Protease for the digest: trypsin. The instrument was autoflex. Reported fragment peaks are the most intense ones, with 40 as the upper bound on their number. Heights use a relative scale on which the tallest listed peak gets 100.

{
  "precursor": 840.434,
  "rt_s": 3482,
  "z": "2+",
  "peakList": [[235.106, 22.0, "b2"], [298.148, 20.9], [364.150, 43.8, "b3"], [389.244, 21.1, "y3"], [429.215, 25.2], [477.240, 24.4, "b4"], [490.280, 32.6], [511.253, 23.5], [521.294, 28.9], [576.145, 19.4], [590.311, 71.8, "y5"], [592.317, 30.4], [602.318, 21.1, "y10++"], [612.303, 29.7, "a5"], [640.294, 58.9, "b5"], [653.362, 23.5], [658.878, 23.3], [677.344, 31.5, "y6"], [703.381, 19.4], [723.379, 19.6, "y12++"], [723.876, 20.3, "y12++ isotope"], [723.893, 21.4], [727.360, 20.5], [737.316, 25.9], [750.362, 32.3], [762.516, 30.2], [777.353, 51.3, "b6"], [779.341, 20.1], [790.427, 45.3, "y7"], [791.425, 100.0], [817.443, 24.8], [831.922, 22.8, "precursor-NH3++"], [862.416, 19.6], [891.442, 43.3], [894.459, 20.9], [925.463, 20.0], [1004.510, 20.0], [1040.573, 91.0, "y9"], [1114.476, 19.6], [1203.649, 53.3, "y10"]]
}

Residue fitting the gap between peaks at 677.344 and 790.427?
The gap is 113.083, which matches leucine or isoleucine (L/I), residue mass 113.084.

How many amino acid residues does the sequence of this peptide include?
14 amino acid residues.

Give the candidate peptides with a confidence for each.
YAELYHIISSNLEK
Confidence: near certain, 99%

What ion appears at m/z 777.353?
The ion b6 gives the peak at m/z 777.353; it corresponds to the first 6 residues (YAELYH), charge 1+.

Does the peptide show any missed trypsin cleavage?
None.